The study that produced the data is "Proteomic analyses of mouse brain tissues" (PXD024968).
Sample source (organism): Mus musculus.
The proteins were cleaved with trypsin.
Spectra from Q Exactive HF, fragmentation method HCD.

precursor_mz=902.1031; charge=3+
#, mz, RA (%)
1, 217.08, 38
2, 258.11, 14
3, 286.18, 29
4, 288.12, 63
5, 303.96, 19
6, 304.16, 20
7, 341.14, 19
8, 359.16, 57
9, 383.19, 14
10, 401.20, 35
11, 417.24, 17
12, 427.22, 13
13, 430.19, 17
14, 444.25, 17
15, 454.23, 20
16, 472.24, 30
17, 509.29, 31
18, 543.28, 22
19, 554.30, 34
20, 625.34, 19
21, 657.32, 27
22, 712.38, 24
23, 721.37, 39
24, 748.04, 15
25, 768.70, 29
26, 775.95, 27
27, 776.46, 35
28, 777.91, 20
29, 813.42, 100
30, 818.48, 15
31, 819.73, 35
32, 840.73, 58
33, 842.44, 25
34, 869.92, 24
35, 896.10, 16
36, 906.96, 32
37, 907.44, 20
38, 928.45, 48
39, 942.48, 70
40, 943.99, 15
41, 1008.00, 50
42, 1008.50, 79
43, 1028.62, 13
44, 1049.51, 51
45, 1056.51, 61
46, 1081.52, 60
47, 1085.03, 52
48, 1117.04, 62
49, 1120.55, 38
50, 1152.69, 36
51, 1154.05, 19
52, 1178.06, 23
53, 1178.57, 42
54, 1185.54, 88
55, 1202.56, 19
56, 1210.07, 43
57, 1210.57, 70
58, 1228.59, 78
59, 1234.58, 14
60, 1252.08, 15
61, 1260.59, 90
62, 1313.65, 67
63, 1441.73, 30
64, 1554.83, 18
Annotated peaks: 304.16: y2 +ER | 417.24: y3 +L | 554.30: y4 +H | 625.34: y5 +A | 712.38: y6 +S | 813.42: y7 +T | 928.45: y8 +D | 1056.51: y9 +Q | 1185.54: y10 +E | 1313.65: y11 +K | 657.32: y11++ | 1441.73: y12 +K | 721.37: y12++ | 1554.83: y13 +L | 777.91: y13++ | 842.44: y14++ +E | 906.96: y15++ +E | 942.48: y16++ +A | 1008.00: y17++ +M | 1081.52: y18++ +M(ox) | 1117.04: y19++ +A | 1210.07: y21++ +DA | 1260.59: y22++ +T | 840.73: y22+++ | 286.18: b3 +AIT | 401.20: b4 +D | 472.24: b5 +A | 543.28: b6 +A | 1049.51: y18-CH4SO++ | 1085.03: y19-CH4SO++ | 1178.06: y21-CH4SO++ | 1228.59: y22-CH4SO++ | 1252.08: y22-NH3++ | 383.19: b4-H2O | 454.23: b5-H2O | 444.25: a5 | 896.10: p-H2O+++ | 217.08: int TD | 258.11: int EQ | 288.12: int TDA | 359.16: int TDAA | 1008.50: y17++ isotope | 1178.57: y21-CH4SO++ isotope | 1210.57: y21++ isotope
Ranked matches:
#1 AITDAAM(ox)MAEELKKEQDTSAHLER	90%
#2 AITDAAMM(ox)AEELKKEQDTSAHLER	10%
Positional isomers that this scan does not fully resolve.
Elemental formula: C111H186N32O42S2
Share of listed intensity explained: 81%
Bond coverage: 21 of 23
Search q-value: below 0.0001
Observed mass: 2703.287 Da
Stretches of unproven order: A1-I2, E23-R24